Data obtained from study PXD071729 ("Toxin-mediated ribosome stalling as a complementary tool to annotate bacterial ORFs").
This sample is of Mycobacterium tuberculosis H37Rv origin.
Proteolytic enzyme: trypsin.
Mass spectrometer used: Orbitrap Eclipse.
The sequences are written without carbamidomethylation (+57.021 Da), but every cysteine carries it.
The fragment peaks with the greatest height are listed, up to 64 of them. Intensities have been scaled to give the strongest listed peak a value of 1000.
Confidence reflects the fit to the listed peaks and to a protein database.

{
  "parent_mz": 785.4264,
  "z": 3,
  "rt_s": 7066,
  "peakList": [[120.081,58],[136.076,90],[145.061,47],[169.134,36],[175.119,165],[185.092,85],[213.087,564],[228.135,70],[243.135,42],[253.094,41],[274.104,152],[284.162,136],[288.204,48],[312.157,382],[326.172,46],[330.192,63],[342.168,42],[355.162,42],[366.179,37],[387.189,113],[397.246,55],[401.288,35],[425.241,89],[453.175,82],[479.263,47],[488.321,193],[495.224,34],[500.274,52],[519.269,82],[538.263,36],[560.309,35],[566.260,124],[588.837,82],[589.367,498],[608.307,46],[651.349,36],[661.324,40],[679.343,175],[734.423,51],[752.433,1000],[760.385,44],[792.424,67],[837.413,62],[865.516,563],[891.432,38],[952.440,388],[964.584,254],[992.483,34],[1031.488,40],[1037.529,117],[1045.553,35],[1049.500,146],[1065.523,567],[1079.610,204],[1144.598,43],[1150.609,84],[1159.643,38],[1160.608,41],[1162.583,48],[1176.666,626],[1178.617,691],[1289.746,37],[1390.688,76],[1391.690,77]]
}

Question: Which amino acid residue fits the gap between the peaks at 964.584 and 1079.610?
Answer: A residue mass of 115.027, that of aspartate (D), matches the observed gap of 115.026.

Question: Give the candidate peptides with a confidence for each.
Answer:
1. SGELIAEHDLLPDVLYTSLLR (near certain, 99%)

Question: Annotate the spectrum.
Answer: 752.433 -> y6 | 1178.617 -> b11 | 1176.666 -> y10 | 1065.523 -> b10 | 213.087 -> internal PD | 865.516 -> y7 | 589.367 -> y5 | 952.440 -> b9 | 312.157 -> internal PDV | 964.584 -> y8 | 1079.610 -> y9 | 488.321 -> y4 | 175.119 -> y1 | 274.104 -> b3 | 1037.529 -> a10 | 387.189 -> b4 | 136.076 -> Y immonium | 425.241 -> internal LPDV | 185.092 -> internal PD-CO | 1150.609 -> a11 | 453.175 -> internal AEHD | 588.837 -> y10^2 | 1391.690 -> b13 iso1 | 1390.688 -> b13 | 837.413 -> b8 | 500.274 -> b5 | 734.423 -> y6-H2O | 288.204 -> y2 | 145.061 -> b2 | 479.263 -> internal HDLL | 326.172 -> internal LPD | 243.135 -> internal EL | 253.094 -> internal HD | 1160.608 -> b11-H2O | 1159.643 -> y10-NH3 | 1289.746 -> y11 | 366.179 -> internal HDL | 401.288 -> y3 | 495.224 -> internal EHDL

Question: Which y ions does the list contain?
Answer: y1, y2, y3, y4, y5, y6, y7, y8, y9, y10 and y11.

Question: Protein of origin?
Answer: 2,3-bisphosphoglycerate-dependent phosphoglycerate mutase (gpmA, P9WIC9), residues 42 to 62.